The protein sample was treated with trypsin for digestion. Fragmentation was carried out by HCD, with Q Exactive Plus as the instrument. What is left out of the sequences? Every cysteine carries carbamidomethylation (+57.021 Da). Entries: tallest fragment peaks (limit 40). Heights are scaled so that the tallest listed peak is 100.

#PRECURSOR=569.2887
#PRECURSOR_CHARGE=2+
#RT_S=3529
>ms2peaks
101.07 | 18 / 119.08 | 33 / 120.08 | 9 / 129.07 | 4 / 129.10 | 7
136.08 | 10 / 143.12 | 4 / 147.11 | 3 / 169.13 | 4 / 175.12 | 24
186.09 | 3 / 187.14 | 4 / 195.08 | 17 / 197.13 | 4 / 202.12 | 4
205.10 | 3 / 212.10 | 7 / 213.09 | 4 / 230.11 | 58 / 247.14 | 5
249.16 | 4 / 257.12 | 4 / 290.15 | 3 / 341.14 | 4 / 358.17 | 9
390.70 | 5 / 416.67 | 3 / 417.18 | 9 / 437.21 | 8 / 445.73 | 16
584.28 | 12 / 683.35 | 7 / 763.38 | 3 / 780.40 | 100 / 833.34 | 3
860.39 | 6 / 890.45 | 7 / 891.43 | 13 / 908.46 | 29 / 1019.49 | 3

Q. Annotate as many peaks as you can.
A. 101.07 Imm-Q; 120.08 Imm-F; 169.13 int. PV-CO; 175.12 y1; 197.13 int. PV; 202.12 a2; 212.10 b2-H2O; 213.09 b2-NH3; 230.11 b2; 257.12 int. QQ; 290.15 y2; 341.14 b3-NH3; 358.17 b3; 390.70 y6^2+; 437.21 y3; 445.73 y7-H2O^2+; 584.28 y4; 683.35 y5; 763.38 y6-NH3; 780.40 y6; 890.45 y7-H2O; 891.43 y7-NH3; 908.46 y7; 1019.49 y8-NH3

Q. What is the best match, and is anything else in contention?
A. TQQPVFFDR (very strong, 99%)